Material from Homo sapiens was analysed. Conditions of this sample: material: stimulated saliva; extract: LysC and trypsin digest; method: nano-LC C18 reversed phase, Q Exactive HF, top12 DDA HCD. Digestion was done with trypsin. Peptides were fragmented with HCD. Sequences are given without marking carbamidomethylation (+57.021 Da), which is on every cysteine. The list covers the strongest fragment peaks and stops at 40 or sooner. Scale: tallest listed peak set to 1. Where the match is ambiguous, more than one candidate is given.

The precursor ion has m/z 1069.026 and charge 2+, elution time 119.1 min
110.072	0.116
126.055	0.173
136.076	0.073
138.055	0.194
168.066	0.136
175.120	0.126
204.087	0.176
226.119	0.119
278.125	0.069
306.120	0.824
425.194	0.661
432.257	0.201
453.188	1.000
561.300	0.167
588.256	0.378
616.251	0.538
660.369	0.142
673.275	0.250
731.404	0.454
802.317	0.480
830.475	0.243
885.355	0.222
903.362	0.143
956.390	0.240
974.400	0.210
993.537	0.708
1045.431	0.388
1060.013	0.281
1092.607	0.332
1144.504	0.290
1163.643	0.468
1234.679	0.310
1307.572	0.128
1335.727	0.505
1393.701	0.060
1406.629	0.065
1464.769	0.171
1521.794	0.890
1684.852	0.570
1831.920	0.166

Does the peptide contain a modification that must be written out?
Yes, it carries cyclisation to pyroglutamate on the N-terminus.

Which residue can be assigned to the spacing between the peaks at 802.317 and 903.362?
The residue matching the gap of 101.045 is threonine (T), residue mass 101.048.

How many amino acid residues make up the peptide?
Length: 19 residues.

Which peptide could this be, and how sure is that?
(pyro)-QGHFYGETAAVYVAVEERK
Estimated probability: 0.99

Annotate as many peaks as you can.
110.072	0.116 imm. H
126.055	0.173 n/a
136.076	0.073 imm. Y
138.055	0.194 n/a
168.066	0.136 n/a
175.120	0.126 n/a
204.087	0.176 n/a
226.119	0.119 n/a
278.125	0.069 a3
306.120	0.824 b3
425.194	0.661 a4
432.257	0.201 y3
453.188	1.000 b4
561.300	0.167 y4
588.256	0.378 a5
616.251	0.538 b5
660.369	0.142 y5
673.275	0.250 b6
731.404	0.454 y6
802.317	0.480 b7
830.475	0.243 y7
885.355	0.222 b8-H2O
903.362	0.143 b8
956.390	0.240 b9-H2O
974.400	0.210 b9
993.537	0.708 y8
1045.431	0.388 b10
1060.013	0.281 prec-H2O²⁺
1092.607	0.332 y9
1144.504	0.290 b11
1163.643	0.468 y10
1234.679	0.310 y11
1307.572	0.128 b12
1335.727	0.505 y12
1393.701	0.060 n/a
1406.629	0.065 b13
1464.769	0.171 y13
1521.794	0.890 y14
1684.852	0.570 y15
1831.920	0.166 y16